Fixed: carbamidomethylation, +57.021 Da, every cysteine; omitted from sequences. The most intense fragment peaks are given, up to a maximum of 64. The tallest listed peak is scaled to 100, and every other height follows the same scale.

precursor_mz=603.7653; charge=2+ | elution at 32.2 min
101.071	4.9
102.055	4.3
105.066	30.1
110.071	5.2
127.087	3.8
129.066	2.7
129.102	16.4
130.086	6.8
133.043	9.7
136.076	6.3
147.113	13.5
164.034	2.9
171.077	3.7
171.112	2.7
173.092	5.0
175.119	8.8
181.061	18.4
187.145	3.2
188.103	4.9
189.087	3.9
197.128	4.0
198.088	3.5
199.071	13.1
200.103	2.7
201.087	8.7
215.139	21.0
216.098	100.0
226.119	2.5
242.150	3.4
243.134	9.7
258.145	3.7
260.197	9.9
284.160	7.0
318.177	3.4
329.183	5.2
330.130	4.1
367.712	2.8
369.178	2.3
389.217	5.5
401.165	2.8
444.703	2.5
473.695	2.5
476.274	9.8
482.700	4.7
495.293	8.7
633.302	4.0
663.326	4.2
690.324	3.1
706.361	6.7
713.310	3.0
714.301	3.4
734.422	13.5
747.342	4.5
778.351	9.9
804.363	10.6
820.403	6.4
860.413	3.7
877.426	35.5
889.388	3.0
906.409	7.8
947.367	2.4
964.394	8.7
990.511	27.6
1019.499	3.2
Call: LECGGGPW[Dioxidation]GNK
Estimated probability: 0.85
Also possible: n/a
Modified residues: dioxidation on W8
Calculated mass: 1205.5135 Da
Mass error: +2.1 ppm
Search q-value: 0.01
Protein: Aldehyde dehydrogenase 1A1 (ALDH1A1, P00352)
Residues: 368-378
Stretches of unproven order: L1-E2, P7-W8, G9-N10
Labelled peaks:
ion	m/z
y_1	147.113
y_3	318.177
y_5	633.302
y_6	690.324
y_7	747.342
y_8	804.363
y_9	964.394
y_9²⁺	482.700
b_2	243.134
y_1-H2O	129.102
y_1-NH3	130.086
y_9-NH3	947.367
a_2	215.139
imm(E)	102.055
imm(C(cam))	133.043

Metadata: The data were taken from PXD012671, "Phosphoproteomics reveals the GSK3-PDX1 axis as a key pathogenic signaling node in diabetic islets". The study covers Homo sapiens and Mus musculus. Recorded for this sample: material: pancreatic islets. The enzyme used for digestion was trypsin. Instrument: Q Exactive; fragmentation: HCD.